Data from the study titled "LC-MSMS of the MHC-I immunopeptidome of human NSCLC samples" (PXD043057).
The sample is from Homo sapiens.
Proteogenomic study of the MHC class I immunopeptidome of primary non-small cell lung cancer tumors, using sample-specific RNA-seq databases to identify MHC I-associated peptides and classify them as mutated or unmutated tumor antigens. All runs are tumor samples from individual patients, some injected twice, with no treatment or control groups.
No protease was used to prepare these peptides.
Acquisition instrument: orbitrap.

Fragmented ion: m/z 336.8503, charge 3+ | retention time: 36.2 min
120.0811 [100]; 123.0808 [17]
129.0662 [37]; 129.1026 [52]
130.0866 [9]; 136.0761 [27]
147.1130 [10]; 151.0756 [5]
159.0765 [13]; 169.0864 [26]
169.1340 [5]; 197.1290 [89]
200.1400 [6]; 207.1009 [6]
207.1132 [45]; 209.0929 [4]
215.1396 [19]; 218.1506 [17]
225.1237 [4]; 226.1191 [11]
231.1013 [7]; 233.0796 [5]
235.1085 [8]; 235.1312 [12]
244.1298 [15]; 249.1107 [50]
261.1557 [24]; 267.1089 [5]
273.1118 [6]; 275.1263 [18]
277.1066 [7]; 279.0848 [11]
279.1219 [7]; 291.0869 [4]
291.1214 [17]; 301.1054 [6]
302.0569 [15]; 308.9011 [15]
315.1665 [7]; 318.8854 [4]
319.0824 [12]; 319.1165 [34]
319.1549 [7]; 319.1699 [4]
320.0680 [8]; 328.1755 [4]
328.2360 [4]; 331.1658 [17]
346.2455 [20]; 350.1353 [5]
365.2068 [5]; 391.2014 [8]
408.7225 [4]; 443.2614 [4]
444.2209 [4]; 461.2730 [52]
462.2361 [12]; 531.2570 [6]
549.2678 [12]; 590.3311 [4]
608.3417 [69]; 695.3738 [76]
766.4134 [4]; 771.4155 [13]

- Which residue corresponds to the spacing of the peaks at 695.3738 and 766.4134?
  For a gap of 71.0396, the match is alanine (A), with residue mass 71.0371.

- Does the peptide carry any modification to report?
  Negative.

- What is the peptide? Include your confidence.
  EIASFDKAK
Conf.: secure

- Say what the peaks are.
  120.0811 Imm-F, 129.1026 y1-H2O+, 130.0866 y1-NH3+, 147.1130 y1+, 200.1400 y2-H2O+, 215.1396 a2+, 218.1506 y2+, 225.1237 b2-H2O+, 315.1665 internal DKA, 328.2360 y3-H2O+, 346.2455 y3+, 350.1353 internal SFD, 391.2014 internal FDK, 443.2614 y4-H2O+, 461.2730 y4+, 462.2361 internal FDKA, 590.3311 y5-H2O+, 608.3417 y5+, 695.3738 y6+, 766.4134 y7+

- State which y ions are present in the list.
  y1, y2, y3, y4, y5, y6 and y7.

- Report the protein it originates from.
  Thymosin beta-10 (TMSB10, P63313), residues 9 to 17.